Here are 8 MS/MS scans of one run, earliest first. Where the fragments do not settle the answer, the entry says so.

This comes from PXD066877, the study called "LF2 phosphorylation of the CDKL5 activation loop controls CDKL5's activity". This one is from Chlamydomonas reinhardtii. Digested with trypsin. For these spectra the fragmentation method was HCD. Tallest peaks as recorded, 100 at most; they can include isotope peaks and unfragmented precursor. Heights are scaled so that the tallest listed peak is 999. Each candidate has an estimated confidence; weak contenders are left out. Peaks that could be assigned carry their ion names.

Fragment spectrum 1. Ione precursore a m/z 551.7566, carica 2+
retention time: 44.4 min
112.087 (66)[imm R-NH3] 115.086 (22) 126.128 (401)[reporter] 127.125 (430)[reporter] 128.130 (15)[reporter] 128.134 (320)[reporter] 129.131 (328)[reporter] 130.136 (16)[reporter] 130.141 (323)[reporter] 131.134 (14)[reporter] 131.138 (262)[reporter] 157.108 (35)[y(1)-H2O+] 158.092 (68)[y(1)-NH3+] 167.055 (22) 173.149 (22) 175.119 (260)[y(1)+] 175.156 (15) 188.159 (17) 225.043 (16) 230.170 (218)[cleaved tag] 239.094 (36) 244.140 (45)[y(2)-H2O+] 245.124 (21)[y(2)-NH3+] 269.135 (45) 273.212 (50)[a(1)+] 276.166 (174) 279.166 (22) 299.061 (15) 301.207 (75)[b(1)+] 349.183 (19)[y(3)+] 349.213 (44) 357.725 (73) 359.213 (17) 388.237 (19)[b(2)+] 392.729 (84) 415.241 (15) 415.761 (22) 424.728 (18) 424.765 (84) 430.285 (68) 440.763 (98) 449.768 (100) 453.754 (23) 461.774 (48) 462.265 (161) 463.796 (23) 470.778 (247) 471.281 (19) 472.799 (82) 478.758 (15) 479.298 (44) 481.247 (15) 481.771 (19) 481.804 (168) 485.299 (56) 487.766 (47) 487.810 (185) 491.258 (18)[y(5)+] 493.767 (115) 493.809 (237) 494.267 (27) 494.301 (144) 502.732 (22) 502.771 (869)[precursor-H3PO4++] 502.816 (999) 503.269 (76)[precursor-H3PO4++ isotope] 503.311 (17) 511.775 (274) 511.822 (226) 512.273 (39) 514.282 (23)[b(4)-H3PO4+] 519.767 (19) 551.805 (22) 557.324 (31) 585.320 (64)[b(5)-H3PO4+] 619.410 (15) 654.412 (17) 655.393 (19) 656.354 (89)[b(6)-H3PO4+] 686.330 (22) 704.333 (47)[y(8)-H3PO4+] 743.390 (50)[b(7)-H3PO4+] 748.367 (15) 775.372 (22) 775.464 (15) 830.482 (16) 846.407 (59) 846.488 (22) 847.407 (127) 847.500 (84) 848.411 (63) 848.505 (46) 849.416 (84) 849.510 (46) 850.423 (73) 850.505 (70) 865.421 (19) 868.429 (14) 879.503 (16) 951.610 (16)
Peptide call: (+229.16)-ASGS(+79.97)AASSR (prob. 98%)
Elemental formula: C37[13C]4H73N13[15N]O19P
Explained intensity: 45%
Protein match: Uncharacterized protein (CHLRE_12g484900v5, A0A2K3D1R4)
Species: Chlamydomonas reinhardtii
Order not fixed by the main ion series: G3-S4

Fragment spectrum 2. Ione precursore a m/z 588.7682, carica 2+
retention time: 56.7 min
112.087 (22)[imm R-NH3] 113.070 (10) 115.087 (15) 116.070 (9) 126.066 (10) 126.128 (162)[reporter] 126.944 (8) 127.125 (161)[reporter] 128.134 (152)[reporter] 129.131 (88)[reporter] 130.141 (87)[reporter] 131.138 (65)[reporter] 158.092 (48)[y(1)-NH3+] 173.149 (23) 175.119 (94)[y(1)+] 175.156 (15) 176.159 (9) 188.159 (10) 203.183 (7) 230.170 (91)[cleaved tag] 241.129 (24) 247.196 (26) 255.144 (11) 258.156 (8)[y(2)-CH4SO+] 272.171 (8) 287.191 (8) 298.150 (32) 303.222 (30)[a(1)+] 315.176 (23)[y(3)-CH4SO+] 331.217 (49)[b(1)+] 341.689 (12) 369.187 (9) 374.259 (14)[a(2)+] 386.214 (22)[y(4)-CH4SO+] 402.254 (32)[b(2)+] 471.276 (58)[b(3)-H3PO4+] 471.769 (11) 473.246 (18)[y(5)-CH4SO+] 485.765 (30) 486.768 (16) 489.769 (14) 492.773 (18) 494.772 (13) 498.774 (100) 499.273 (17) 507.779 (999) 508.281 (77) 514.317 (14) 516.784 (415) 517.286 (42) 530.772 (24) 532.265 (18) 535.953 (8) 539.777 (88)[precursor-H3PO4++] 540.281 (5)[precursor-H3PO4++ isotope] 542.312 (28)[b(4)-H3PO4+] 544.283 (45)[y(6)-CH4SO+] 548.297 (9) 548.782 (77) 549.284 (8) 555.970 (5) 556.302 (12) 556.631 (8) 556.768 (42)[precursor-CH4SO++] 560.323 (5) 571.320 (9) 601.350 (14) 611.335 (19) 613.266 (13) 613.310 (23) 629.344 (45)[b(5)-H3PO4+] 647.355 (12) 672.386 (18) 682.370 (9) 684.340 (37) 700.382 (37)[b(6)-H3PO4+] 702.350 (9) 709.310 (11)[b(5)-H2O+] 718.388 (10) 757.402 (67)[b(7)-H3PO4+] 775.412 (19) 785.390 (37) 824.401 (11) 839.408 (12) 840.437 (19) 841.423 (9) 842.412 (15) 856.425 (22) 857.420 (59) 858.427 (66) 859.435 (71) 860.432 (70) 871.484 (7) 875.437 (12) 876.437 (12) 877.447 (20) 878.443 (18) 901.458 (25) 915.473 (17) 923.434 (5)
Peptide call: (+229.16)-TAS(+79.97)ASAGM(+15.99)R (prob. 95%)
Elemental formula: C40[13C]4H79N13[15N]O19PS
Explained intensity: 36%
Protein match: PAS domain-containing protein (CHLRE_02g142166v5, A0A2K3E4J2)
Species: Chlamydomonas reinhardtii
Order not fixed by the main ion series: S3-M8

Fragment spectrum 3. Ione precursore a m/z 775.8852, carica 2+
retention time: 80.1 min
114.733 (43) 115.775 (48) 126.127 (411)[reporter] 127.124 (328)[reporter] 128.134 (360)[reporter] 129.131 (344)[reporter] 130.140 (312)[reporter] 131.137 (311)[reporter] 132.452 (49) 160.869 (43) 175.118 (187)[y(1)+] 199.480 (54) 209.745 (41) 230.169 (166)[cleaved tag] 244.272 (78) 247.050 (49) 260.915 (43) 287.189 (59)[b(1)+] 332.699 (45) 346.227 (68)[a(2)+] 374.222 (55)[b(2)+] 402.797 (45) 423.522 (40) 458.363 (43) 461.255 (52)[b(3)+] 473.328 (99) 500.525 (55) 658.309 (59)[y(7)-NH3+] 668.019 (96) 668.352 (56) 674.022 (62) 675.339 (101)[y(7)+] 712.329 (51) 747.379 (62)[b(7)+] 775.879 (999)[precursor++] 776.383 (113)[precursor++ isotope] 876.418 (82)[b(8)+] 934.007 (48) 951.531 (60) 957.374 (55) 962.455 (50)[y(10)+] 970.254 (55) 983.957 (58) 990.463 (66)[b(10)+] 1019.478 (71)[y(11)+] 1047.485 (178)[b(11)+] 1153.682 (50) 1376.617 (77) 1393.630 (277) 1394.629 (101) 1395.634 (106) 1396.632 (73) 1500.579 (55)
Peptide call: (+229.16)-GSSAGSAEGGGLSER (prob. 99%)
Elemental formula: C58[13C]4H104N19[15N]O26
Explained intensity: 68%
Protein match: SAM domain-containing protein (CHLRE_01g004550v5, A0A2K3E531)
Species: Chlamydomonas reinhardtii
Order not fixed by the main ion series: S6-A7, L12-E14

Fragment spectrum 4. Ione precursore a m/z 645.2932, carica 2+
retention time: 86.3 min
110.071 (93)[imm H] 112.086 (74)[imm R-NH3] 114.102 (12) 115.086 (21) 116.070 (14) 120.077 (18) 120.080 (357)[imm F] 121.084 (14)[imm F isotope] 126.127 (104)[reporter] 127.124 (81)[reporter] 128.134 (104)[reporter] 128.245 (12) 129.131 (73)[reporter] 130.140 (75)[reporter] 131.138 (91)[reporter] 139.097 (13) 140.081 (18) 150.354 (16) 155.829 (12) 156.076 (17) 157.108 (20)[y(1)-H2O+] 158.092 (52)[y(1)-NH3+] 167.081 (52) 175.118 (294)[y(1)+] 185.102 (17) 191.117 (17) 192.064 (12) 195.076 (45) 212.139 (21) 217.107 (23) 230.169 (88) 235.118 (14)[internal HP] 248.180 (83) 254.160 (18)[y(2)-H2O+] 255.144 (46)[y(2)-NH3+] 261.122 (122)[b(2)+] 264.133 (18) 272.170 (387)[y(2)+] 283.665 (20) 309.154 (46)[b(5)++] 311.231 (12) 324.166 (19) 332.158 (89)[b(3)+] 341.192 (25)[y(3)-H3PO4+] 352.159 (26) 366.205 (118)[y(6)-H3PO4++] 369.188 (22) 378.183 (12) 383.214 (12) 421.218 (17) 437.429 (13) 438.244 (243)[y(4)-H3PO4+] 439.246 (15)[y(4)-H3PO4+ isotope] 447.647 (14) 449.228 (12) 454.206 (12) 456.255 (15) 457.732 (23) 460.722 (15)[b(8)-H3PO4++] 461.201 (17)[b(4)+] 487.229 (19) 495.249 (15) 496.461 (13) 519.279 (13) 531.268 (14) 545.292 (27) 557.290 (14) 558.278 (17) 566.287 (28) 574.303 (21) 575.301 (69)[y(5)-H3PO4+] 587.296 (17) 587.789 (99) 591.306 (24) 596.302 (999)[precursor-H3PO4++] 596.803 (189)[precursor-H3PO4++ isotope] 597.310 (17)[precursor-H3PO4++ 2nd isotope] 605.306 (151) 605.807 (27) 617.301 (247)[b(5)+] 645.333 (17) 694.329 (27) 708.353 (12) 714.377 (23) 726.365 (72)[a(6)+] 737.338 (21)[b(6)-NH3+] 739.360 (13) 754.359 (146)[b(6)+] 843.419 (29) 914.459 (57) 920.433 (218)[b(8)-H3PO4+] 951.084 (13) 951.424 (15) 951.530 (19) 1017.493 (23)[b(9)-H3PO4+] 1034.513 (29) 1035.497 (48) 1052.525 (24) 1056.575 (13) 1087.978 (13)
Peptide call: (+42.01)-AFAERHPS(+79.97)PR (prob. 99%)
Elemental formula: C53H81N18O18P
Explained intensity: 74%
Protein match: Cyclic nucleotide-binding domain-containing protein (CHLRE_16g674550v5, A0A2K3CVH6)
Species: Chlamydomonas reinhardtii
Order not fixed by the main ion series: A1-F2, P7-S8

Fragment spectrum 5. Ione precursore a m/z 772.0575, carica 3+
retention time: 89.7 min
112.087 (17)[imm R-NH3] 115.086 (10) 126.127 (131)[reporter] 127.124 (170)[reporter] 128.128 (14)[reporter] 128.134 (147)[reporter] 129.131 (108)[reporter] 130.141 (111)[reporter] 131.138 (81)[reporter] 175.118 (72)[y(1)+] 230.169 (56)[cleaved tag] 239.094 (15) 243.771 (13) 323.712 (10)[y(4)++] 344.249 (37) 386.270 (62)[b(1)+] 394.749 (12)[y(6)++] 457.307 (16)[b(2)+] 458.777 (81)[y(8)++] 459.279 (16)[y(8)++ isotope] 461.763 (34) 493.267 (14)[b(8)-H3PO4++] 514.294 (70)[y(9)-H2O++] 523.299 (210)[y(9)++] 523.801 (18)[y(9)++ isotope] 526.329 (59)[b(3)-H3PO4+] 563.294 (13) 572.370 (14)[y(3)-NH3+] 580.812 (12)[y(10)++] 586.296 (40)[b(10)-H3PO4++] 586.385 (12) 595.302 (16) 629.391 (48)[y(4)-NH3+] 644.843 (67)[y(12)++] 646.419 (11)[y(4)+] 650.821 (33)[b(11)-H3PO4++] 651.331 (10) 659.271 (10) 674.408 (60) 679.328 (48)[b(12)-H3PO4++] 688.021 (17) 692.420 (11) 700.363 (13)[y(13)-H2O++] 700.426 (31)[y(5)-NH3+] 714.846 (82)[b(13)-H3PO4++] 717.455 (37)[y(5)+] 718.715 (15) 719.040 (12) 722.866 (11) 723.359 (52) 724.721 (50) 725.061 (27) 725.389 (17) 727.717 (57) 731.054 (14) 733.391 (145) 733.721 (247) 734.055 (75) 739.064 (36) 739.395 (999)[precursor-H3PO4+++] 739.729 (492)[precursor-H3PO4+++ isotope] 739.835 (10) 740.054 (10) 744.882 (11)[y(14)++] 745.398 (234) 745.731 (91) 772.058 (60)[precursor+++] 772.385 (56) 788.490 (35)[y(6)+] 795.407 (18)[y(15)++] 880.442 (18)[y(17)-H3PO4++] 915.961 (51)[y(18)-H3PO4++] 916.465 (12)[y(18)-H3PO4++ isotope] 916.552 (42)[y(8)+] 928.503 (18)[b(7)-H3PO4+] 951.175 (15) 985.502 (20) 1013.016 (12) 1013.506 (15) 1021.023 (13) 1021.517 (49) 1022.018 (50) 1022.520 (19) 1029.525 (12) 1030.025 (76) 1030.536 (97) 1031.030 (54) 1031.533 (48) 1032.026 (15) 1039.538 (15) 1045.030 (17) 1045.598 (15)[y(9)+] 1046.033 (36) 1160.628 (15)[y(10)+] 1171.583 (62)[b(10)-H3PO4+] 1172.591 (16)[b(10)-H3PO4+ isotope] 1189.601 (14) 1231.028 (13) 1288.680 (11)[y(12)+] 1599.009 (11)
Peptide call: (+229.16)-RAS(+79.97)TTAEGADEGAAAGGK(+229.16)R (prob. 75%); (+229.16)-RAST(+79.97)TAEGADEGAAAGGK(+229.16)R (prob. 15%); (+229.16)-RASTT(+79.97)AEGADEGAAAGGK(+229.16)R (prob. 5%)
Positional isomers that this scan does not fully resolve.
Protein match: Flagellar associated protein (CHLRE_03g144887v5, A0A2K3DV63)
Species: Chlamydomonas reinhardtii

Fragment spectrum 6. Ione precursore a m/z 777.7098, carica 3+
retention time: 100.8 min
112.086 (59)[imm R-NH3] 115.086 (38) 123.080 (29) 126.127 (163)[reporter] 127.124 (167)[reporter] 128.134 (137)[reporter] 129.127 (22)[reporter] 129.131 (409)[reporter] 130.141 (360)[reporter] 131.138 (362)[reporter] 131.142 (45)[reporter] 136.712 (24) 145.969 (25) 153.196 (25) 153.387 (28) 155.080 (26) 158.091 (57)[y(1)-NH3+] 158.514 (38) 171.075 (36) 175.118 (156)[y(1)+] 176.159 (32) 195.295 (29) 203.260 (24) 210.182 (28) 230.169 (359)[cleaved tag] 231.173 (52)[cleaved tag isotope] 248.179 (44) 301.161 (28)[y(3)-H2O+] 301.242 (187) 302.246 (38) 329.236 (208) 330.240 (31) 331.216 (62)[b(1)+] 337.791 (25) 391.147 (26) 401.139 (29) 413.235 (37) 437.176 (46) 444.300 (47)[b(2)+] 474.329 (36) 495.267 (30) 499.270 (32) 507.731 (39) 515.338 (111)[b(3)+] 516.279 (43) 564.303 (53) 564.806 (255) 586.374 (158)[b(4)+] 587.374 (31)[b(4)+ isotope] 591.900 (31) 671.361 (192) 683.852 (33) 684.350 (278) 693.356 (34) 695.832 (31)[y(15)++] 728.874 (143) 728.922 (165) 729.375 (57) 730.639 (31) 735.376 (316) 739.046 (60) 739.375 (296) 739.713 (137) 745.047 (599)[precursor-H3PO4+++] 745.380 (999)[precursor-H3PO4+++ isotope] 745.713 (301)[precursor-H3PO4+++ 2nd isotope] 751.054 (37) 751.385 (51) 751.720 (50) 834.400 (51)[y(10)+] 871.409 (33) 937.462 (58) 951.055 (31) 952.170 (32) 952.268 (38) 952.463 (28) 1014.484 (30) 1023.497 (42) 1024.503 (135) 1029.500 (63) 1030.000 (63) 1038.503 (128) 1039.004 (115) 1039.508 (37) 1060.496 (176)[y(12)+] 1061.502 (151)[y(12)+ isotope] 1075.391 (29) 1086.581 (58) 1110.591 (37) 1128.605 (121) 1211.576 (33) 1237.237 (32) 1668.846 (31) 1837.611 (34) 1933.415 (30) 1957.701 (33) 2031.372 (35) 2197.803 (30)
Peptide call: (+229.16)-TLAAS(+79.97)STSSRPEAASAGASGSR (prob. 35%); (+229.16)-TLAASS(+79.97)TSSRPEAASAGASGSR (prob. 30%); (+229.16)-TLAASST(+79.97)SSRPEAASAGASGSR (prob. 20%)
Positional isomers that this scan does not fully resolve.
Protein match: Essential protein Yae1 N-terminal domain-containing protein (CHLRE_09g388245v5, A0A2K3DDW9)
Species: Chlamydomonas reinhardtii

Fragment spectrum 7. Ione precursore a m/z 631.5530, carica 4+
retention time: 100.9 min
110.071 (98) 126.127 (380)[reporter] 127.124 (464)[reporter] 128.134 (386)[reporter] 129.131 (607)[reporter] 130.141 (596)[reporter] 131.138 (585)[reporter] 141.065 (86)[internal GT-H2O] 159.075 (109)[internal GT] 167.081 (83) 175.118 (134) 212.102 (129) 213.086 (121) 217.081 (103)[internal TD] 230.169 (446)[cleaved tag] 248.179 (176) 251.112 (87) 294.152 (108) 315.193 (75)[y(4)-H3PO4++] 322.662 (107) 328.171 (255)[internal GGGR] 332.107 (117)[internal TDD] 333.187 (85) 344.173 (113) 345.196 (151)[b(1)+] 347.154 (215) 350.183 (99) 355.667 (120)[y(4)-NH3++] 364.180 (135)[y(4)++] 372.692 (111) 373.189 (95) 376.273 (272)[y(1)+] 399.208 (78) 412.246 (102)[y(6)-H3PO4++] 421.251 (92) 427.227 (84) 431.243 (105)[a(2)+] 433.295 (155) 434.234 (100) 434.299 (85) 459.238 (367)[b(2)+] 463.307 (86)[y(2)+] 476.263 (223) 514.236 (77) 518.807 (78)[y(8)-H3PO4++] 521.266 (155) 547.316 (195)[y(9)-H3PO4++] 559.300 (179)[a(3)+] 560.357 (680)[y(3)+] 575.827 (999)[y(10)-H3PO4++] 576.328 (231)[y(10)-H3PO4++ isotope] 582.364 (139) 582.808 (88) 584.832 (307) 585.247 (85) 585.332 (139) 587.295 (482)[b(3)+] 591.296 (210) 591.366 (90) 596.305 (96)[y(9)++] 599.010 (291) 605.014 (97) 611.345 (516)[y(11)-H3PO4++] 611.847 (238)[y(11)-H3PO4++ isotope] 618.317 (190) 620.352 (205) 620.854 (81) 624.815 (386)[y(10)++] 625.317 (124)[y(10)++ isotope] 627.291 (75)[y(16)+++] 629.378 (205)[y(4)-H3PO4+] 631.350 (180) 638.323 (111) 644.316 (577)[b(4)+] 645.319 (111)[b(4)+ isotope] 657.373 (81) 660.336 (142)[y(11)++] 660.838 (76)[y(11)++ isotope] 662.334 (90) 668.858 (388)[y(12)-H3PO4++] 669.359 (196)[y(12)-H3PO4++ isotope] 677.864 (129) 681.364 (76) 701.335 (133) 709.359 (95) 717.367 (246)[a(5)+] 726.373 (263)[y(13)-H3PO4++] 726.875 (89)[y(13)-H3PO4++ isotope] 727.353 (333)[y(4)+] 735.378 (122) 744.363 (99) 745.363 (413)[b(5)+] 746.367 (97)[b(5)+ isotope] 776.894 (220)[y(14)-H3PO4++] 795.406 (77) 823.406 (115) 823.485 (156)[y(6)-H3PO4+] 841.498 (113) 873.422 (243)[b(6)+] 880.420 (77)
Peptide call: (+229.16)-DNQGTQTDDAGGGRPPS(+79.97)PSK(+229.16) (prob. 99%)
Elemental formula: C94[13C]8H166N29[15N]2O41P
Explained intensity: 69%
Protein match: FAP133 (DIC5, H6UI23)
Species: Chlamydomonas reinhardtii
Order not fixed by the main ion series: T7-D9, G12-P16

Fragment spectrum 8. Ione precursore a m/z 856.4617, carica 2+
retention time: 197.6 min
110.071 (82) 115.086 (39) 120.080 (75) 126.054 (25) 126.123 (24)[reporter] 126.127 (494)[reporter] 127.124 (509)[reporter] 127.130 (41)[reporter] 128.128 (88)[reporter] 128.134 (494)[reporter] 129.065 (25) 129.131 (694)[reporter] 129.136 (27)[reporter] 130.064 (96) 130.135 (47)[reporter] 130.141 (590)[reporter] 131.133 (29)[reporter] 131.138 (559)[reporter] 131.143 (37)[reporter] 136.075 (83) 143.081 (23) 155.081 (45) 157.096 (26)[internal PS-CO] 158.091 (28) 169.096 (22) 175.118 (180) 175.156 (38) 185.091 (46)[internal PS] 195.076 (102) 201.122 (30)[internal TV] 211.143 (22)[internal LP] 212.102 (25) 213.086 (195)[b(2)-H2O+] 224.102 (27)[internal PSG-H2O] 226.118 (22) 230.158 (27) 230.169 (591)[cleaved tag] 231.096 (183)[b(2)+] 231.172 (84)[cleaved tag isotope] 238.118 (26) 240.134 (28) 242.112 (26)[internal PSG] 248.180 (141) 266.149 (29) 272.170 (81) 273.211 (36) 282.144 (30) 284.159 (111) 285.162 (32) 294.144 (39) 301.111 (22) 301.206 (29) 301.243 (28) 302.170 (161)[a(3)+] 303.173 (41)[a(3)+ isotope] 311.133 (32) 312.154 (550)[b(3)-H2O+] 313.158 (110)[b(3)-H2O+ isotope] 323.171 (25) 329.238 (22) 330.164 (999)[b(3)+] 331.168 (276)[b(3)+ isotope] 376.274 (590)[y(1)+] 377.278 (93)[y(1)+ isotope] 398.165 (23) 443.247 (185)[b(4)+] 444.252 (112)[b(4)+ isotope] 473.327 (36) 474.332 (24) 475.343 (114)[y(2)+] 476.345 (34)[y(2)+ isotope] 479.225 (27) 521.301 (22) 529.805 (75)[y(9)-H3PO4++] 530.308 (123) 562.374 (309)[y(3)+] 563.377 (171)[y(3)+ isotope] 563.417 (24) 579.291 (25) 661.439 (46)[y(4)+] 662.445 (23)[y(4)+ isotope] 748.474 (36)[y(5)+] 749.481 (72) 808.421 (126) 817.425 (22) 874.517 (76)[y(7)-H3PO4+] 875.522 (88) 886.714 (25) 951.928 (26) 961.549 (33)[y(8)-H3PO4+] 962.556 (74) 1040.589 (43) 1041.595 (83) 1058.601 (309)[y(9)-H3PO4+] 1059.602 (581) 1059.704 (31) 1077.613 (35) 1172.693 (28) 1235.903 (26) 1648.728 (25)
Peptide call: (+42.01)-STVLLPSGS(+79.97)SVSVK(+229.16) (prob. 80%); (+42.01)-STVLLPS(+79.97)GSSVSVK(+229.16) (prob. 15%)
Positional isomers that this scan does not fully resolve.
Protein match: Eukaryotic translation initiation factor 3 subunit F (CHLRE_16g654500v5, A0A2K3CT30)
Species: Chlamydomonas reinhardtii